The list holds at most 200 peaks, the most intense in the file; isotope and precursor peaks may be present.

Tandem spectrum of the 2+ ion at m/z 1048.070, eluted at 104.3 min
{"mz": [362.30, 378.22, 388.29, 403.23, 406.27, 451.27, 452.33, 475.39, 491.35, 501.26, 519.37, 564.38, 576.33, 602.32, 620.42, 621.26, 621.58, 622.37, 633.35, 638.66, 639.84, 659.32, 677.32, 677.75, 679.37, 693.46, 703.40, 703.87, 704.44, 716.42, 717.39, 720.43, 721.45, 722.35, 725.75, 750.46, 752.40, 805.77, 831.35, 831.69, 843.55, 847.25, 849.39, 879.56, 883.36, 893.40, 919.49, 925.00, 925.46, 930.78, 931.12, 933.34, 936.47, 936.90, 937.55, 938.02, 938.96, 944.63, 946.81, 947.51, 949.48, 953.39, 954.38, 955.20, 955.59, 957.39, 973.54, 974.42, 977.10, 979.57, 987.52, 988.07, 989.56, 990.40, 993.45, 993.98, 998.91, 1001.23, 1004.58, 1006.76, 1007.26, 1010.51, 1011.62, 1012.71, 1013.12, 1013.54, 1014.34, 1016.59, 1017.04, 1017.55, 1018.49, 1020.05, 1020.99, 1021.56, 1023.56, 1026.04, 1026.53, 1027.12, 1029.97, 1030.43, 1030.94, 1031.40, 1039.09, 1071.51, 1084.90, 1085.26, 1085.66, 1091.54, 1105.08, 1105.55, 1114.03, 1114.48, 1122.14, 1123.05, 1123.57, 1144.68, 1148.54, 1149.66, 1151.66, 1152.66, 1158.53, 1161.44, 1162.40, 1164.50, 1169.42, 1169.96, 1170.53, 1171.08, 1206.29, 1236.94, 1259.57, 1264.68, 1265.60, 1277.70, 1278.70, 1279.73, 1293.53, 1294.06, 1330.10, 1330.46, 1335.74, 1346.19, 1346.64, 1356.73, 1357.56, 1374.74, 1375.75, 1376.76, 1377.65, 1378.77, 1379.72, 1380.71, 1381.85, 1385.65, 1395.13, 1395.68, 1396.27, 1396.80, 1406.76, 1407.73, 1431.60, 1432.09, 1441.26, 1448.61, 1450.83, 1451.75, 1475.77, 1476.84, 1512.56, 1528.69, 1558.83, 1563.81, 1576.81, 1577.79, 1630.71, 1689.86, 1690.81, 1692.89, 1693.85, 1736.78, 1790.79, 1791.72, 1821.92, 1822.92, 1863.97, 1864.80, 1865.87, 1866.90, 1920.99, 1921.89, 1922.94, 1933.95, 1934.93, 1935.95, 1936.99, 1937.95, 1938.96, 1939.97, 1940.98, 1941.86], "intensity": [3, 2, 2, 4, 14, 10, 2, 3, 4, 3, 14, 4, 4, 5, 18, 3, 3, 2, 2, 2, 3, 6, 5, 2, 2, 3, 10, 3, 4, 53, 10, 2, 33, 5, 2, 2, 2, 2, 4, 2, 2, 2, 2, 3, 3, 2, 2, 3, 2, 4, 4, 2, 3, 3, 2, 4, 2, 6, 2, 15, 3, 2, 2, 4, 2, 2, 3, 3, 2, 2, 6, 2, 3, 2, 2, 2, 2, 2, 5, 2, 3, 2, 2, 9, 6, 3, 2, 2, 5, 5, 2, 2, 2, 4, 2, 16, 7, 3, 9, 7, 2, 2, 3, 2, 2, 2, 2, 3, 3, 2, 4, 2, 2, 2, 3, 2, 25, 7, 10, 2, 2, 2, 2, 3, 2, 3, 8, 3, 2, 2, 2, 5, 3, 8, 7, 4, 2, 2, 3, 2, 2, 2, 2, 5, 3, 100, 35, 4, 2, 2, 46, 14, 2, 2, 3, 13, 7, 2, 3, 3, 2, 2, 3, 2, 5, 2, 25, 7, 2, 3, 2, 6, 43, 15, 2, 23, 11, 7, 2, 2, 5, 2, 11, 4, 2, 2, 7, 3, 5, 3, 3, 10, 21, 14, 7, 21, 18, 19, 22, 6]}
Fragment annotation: 1374.74 y12; 716.42 y6; 1379.72 b10; 1576.81 y14; 1375.75 y12 M+1; 721.45 b4; 1148.54 y10; 1475.77 y13; 1689.86 y15; 620.42 b3; 1577.79 y14 M+1; 947.51 b6; 406.27 b1; 1380.71 b10 M+1; 519.37 b2; 1821.92 b14; 1690.81 y15 M+1; 717.39 y6 M+1; 703.40 b4-H2O; 1151.66 b8; 1277.70 y11; 1149.66 y10 M+1; 1476.84 y13 M+1; 1278.70 y11 M+1; 1692.89 b13; 1563.81 b12; 1920.99 b15; 1264.68 b9; 1004.58 b7; 1356.73 y12-H2O; 1450.83 b11; 602.32 b3-H2O; 722.35 b4 M+1; 831.35 y7; 403.23 y3; 491.35 a2; 1822.92 b14 M+1; 621.26 b3 M+1; 693.46 a4; 501.26 b2-H2O; 1357.56 y12-H2O M+1; 1921.89 b15 M+1; 1091.54 y9; 1265.60 b9 M+1; 1558.83 y14-H2O; 1152.66 b8 M+1; 919.49 a6; 1693.85 b13 M+1; 1451.75 b11 M+1
Sequence: [TMTpro]-TITTPEGFLDALEEVR 0.99
Chemical formula: C87[13C]7H152N20[15N]2O31; Monoisotopic mass: 2094.1169 Da; Share of listed intensity explained: 53%; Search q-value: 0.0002; Source protein: Transcriptional regulator, IclR family (KY5_6612c, A0A291QIL2); Protein positions: 186-201; Protein's organism: Streptomyces formicae; Observed mass: 2094.125 Da; Residues the ladder does not order: none

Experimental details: Sample from Streptomyces formicae. Conditions of this sample: material: whole-cell biomass; medium: SFM agar; time: 5 days growth. The digest was prepared with trypsin. Which instrument and fragmentation? Orbitrap Eclipse and CID. MS2 resolution: low (0.5 m/z tolerance).